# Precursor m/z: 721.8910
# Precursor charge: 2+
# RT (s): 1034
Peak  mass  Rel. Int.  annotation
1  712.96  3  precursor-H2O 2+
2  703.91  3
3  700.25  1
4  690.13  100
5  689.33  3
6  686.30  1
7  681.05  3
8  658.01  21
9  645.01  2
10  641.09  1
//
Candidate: (tmt)-SM(ox)M(ox)NLQTK(tmt) [60%]
Precursor neutral mass: 1441.767 Da

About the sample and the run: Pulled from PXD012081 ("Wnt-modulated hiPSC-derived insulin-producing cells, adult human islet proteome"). The material is from Homo sapiens. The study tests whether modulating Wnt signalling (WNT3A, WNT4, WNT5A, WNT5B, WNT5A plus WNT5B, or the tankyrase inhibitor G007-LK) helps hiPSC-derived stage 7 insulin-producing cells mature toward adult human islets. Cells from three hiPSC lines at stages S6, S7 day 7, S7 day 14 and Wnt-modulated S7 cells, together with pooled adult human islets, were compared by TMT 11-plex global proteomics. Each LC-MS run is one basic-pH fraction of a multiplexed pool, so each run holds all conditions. Conditions of this sample: run type: fraction series; material: hiPSC-derived pancreatic endocrine cells and adult pancreatic islets (mixed in TMT pool); extract: basic pH reversed-phase peptide fraction. Protease: trypsin. Peptides were fragmented with CID and the spectra were recorded on Orbitrap Fusion. The fragment scans are low resolution (about ±0.5 m/z).